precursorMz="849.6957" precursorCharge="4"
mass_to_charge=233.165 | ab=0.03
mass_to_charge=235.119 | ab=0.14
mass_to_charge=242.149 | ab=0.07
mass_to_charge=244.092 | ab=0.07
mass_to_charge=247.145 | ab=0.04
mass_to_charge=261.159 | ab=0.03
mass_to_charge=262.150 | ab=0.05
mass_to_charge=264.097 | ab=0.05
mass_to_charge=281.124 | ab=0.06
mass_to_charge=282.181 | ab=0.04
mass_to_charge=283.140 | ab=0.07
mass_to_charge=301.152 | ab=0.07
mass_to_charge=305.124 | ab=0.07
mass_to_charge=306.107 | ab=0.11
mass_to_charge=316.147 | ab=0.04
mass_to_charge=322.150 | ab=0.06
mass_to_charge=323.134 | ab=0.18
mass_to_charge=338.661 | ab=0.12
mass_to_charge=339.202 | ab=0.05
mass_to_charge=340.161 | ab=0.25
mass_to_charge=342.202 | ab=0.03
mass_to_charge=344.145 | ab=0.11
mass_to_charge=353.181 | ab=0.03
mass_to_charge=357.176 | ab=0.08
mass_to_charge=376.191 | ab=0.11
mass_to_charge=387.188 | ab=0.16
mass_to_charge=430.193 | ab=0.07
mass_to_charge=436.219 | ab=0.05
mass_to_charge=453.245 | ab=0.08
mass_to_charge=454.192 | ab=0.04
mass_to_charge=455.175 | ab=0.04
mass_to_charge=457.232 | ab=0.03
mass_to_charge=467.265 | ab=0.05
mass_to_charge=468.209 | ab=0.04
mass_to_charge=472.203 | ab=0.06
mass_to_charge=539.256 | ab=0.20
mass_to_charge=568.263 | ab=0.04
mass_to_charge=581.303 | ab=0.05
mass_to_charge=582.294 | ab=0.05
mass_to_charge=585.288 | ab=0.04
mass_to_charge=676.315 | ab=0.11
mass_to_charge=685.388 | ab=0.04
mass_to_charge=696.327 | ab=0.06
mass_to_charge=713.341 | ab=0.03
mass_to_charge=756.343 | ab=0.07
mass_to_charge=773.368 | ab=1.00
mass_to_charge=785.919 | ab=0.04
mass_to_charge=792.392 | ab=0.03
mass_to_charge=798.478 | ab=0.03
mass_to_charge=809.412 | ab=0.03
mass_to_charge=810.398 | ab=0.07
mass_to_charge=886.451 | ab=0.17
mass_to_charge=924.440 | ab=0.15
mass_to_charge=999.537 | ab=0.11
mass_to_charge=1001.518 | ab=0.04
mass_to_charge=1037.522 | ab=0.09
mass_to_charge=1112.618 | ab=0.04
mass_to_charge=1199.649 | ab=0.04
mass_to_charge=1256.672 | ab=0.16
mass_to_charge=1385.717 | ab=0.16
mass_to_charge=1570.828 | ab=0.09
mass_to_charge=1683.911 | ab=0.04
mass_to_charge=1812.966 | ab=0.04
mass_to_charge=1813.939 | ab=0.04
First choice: NPQLQDLDIFVNSVEIK[+57.0215]EGSLLLPHYNSR
ID confidence: about even
Competing matches: NPQLQDLDIFVNSVEIK[+57.0215]EGSILLPHYNSR - about even
The sequence fits with Ile and with Leu.
Precursor neutral mass: 3394.754 Da
Fragment matches (first sequence):
773.368  y6
340.161  b3
539.256  y4
323.134  b3-NH3
886.451  y7
387.188  y6²⁺
1256.672  y11
1385.717  y12
924.440  b8
235.119  int PH
338.661  y5²⁺
376.191  y3
999.537  y8
676.315  y5
344.145  int DLD
1570.828  y13
1037.522  b9
453.245  b4
357.176  int LQD
283.140  int VNS-H2O
244.092  int QD
756.343  y6-NH3
242.149  int QL
301.152  int VNS
430.193  int NSVE
696.327  b6
322.150  b3-H2O
472.203  int QDLD
436.219  b4-NH3
339.202  int PQL
581.303  b5
262.150  y2
1112.618  y9
785.919  y13²⁺
247.145  int FV
1683.911  y14
1199.649  y10
316.147  int SVE
1812.966  y15
233.165  int IF-CO
261.159  int IF
809.412  b7
792.392  b7-NH3
342.202  int LDI

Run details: The proteins had been digested by trypsin. Ion dissociation was performed by HCD.